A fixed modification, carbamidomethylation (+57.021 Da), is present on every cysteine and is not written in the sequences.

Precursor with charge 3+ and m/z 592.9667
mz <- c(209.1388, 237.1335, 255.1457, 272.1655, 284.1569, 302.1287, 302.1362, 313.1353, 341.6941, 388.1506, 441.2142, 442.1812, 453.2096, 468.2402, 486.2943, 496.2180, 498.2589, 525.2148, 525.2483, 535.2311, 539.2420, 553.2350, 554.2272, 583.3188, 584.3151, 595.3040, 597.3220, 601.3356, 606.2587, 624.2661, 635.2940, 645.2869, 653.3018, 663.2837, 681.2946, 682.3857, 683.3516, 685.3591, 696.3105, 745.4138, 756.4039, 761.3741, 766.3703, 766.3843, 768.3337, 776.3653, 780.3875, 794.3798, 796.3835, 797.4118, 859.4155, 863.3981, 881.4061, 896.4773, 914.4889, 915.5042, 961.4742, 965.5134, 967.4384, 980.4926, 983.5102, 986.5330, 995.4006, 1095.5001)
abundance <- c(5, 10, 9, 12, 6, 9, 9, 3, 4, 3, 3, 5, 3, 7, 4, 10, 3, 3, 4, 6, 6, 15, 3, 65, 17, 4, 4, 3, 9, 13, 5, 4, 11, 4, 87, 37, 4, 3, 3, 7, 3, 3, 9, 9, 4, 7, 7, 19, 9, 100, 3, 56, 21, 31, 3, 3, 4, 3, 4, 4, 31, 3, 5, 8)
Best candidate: HVGSN[-17.0265]GAGLSVDVDTIPR, 70%
Matched peaks: 797.41 = y7-H2O, 583.32 = y5-H2O, 863.40 = b10, 682.39 = y6-H2O, 896.48 = y8-H2O, 983.51 = y9-H2O, 237.13 = b2, 255.15 = y2-NH3, 606.26 = b7, 776.37 = b9, 535.23 = b6, 539.24 = b12^2, 209.14 = a2, 663.28 = b8, 486.29 = y4, 341.69 = y6-H2O^2, 601.34 = y5, 914.49 = y8

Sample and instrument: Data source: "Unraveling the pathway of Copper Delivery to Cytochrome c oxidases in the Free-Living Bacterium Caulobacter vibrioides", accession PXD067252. The sample was prepared from Caulobacter vibrioides NA1000. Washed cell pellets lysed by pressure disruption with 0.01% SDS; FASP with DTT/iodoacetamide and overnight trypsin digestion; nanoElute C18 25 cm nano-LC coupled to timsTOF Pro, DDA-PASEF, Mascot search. Conditions of this sample: strain: NA1000; material: whole cells. The sample was digested using trypsin. Run on timsTOF Pro.